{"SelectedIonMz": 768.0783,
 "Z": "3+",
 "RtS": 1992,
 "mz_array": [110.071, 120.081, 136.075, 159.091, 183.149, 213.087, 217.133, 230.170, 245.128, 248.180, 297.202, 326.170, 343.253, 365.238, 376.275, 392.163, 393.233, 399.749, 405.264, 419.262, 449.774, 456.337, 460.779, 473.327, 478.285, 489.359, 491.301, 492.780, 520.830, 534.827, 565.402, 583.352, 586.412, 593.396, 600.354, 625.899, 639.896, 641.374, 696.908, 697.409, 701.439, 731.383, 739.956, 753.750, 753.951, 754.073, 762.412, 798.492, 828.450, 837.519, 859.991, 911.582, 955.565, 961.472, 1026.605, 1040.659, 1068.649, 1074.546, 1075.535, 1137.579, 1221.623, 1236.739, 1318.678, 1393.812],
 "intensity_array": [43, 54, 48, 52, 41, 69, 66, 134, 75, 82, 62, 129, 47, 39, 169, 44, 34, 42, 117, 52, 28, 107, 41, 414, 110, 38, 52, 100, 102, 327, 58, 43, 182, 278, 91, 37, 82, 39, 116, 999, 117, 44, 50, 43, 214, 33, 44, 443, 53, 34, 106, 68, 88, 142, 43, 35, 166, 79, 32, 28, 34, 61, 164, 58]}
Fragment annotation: 110.071 = imm. H, 120.081 = imm. F, 159.091 = imm. W, 230.170 = intact tag, 297.202 = b3++, 343.253 = b1+, 392.163 = PFM[Oxidation] internal, 419.262 = b5++, 456.337 = b2+, 492.780 = b6++, 565.402 = a3+, 593.396 = b3+, 731.383 = y5+, 837.519 = b5+, 961.472 = y7+, 1074.546 = y8+, 1221.623 = y9+, 1318.678 = y10+
Best candidate: [TMT6plex]-LLHPFM[Oxidation]PFITEELWQR - very high
PTMs: a TMT 6/10/11-plex tag on the N-terminus and oxidation on M6 | Bonds covered: 9 of 15 | Precursor neutral mass: 2301.213 Da | Residues whose order the peaks leave open: P4-F5, T10-E11, E12-R16

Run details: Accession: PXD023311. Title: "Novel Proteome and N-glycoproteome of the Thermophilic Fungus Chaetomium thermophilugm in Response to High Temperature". The sample is from Thermochaetoides thermophila. Recorded for this sample: strain: CGMCC 3.17990; material: mycelium; medium: CCM medium; time: 3 days growth; temperature: 30, 50 and 55 °C mixed in one TMT set; fraction: 7. Digested with trypsin. Acquired on Q Exactive Plus with HCD.